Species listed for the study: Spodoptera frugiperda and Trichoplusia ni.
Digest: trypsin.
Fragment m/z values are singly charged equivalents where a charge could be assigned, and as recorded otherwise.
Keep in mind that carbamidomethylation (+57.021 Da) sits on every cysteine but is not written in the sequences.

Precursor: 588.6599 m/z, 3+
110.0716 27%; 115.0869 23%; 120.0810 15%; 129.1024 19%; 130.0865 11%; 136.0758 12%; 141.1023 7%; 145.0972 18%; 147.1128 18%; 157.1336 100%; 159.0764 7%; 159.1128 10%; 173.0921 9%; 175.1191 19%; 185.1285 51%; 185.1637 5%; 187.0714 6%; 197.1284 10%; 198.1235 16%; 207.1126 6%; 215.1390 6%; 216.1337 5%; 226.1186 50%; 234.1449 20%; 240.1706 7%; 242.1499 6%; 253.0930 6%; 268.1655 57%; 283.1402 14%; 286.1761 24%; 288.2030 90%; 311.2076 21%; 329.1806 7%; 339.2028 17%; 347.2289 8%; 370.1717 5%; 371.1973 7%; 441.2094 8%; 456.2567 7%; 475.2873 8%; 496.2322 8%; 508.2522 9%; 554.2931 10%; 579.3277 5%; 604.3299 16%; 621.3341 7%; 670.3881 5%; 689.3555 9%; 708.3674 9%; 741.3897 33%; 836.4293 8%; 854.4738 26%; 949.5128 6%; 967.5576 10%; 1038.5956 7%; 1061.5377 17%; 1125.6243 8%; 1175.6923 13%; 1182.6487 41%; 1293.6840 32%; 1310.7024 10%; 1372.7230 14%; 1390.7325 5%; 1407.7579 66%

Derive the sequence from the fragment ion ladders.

Given a precursor m/z of 588.6599 and a charge of 3+, the neutral mass equals 1762.958 Da.

In the y series, reading runs from the C-terminus and begins at water plus a proton (19.018):
y1 147.1128: +128.0950 = K
y2 234.1449: +87.0321 = S
y3 347.2289: +113.0840 = L/I
y4 475.2873: +128.0584 = Q
y5 604.3299: +129.0426 = E
y6 741.3897: +137.0598 = H
y7 854.4738: +113.0841 = L/I
y8 967.5576: +113.0838 = L/I
y9 1038.5956: +71.0380 = A
y10 1125.6243: +87.0287 = S
y11 1182.6487: +57.0244 = G
y12 1310.7024: +128.0537 = Q
y13 1407.7579: +97.0555 = P
Going from the last y ion to the whole peptide (MH+): 356.21 = an open gap

We read the b series from the N-terminus, starting from a proton (1.007):
b2 185.1285: +184.1212 = a gap that may be A + L/I (this step gives no order)
b3 286.1761: +101.0476 = T

From b 286.1761, y 1407.7579 and the neutral mass: 71.04 = A

These singly charged ions give only part of the sequence: <184.1212>TAPQGSALLHEQLSK. L = Leu or Ile.

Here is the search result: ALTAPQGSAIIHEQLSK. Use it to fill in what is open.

AL weighs 184.121, for the gap of 184.1212.
Whole peptide: calculated 1762.958 Da, measured 1762.958.

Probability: 99%
Fragment ions:
- a2, 157.1336
- y13, 1407.7579
- b3-H2O, 268.1655
- b2, 185.1285
- PQ internal, 226.1186
- y11, 1182.6487
- y6, 741.3897
- y12-NH3, 1293.6840
- immonium H, 110.0716
- y7, 854.4738
- b3, 286.1761
- y2, 234.1449
- y1-H2O, 129.1024
- TA-CO internal, 145.0972
- y1, 147.1128
- b4-H2O, 339.2028
- PQ-CO internal, 198.1235
- y5, 604.3299
- PQG internal, 283.1402
- y1-NH3, 130.0865
- y8, 967.5576
- LT-H2O internal, 197.1284
- PQGSAI internal, 554.2931
- y12, 1310.7024
- TA internal, 173.0921
- b8-H2O, 708.3674
- IHEQ internal, 508.2522
- y3, 347.2289
- y10, 1125.6243
- PQGSA internal, 441.2094
- y4, 475.2873
- y9, 1038.5956
- b7-H2O, 621.3341
- SA internal, 159.0764
- y6^2, 371.1973
- QLS internal, 329.1806
- LT internal, 215.1390
- QL internal, 242.1499
- y2-H2O, 216.1337
- y13-NH3, 1390.7325
- PQGS internal, 370.1717